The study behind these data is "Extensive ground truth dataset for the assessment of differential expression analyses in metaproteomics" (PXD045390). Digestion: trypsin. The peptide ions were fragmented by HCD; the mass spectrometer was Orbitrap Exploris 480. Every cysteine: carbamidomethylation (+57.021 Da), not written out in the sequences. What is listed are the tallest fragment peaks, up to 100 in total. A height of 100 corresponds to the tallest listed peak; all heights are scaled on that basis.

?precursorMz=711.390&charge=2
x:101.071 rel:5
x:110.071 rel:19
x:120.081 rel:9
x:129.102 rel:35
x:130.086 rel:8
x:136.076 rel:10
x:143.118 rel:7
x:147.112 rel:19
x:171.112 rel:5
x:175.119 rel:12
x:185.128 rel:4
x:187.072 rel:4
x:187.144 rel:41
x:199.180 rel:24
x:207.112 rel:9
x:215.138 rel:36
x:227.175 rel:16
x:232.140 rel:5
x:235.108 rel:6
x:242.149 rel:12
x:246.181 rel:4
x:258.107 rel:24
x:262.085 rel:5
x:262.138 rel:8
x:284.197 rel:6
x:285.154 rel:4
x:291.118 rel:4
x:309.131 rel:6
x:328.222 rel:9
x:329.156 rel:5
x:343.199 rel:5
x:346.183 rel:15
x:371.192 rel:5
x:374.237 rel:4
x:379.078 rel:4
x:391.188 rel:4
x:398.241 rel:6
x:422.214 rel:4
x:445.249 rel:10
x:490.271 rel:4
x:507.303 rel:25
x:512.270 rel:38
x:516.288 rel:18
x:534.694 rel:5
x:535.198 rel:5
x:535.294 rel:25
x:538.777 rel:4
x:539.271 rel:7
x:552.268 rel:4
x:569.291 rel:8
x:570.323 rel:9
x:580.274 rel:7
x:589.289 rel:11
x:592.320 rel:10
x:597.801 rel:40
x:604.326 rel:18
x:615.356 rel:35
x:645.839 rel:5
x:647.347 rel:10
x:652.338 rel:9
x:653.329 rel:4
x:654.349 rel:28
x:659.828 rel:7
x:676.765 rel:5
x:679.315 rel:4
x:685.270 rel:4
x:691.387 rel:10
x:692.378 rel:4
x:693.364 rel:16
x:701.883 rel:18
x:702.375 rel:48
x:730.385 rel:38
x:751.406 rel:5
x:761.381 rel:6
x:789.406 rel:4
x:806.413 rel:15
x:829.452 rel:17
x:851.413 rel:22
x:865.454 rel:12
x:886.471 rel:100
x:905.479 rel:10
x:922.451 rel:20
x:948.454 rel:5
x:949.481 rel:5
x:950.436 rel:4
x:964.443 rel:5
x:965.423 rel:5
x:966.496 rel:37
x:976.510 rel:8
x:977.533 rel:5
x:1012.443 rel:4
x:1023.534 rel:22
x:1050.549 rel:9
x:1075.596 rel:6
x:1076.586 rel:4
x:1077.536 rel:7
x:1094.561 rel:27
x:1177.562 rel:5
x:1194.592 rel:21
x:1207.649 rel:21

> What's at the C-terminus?
K (lysine).

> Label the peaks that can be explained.
ion	m/z
y1	147.11
y5	652.34
y6	751.41
y7	865.45
y8	966.50
y9	1094.56
y10	1207.65
y10^2	604.33
b2	215.14
b3	328.22
y1-18	129.10
y1-17	130.09
y8-17	949.48
y9-17	1077.54
y9-18^2	538.78
y9-17^2	539.27
b6-17	654.35
a2	187.14
precursor-18^2	702.38
internal IQT	343.20
immonium Q	101.07
immonium Y	136.08

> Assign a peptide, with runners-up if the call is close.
{"TIIQTNVDAYRK": 0.98}
Likely also present: ILGNHGVDVAVNGR, charge 2, m/z 710.89; its peaks: y1 175.12, b2 227.18, y2 232.14, b3 284.20, y3 346.18, b4 398.24, y4 445.25, y5 516.29, b5 535.29, b6 592.32, y6 615.36, b7 691.39, y7 730.39, b8 806.41, y8 829.45, y9 886.47, b9 905.48, y10 1023.53, y12 1194.59